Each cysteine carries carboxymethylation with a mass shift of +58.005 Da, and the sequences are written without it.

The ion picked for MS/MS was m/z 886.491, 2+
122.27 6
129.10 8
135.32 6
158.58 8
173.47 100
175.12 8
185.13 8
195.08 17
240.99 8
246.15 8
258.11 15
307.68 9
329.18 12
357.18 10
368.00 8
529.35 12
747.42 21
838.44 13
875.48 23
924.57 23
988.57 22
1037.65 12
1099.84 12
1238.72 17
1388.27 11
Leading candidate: IAEGVNSLLQM(+15.99)AGLLAR
Posterior probability: 0.90
Not ruled out: none close
Mods: oxidation on M11
Theoretical neutral mass: 1770.9662 Da
Backbone bonds with an ion: 7 of 16
Protein match: Replication factor C subunit 2 (RFC2, P35250)
Location: 327-343
Organism: Homo sapiens
Neutral mass: 1770.967 Da
Order not fixed by the main ion series: I1-A2, E3-L8, M11-A12, G13-L15
Ion assignments: y1 +R (175.12) | y2 +A (246.15) | y5 +GLL (529.35) | y7 +M(+15.99)A (747.42) | y8 +Q (875.48) | y9 +L (988.57) | b2 +IA (185.13) | y9-CH4SO (924.57) | y10-CH4SO (1037.65) | internal AEGV (357.18)

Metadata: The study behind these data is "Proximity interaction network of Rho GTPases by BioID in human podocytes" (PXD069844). The sample under study is from Homo sapiens. Doxycycline-induced BirA-Rho GTPase, 50 uM biotin 16 h, RIPA lysis, streptavidin pulldown, gel stacking band, trypsin digestion, nanoLC 3 h gradient, Orbitrap Fusion HCD, Mascot search. Experimental condition: material: immortalized podocytes, streptavidin pulldown. Protein digestion was performed with trypsin. Measured on Orbitrap Fusion.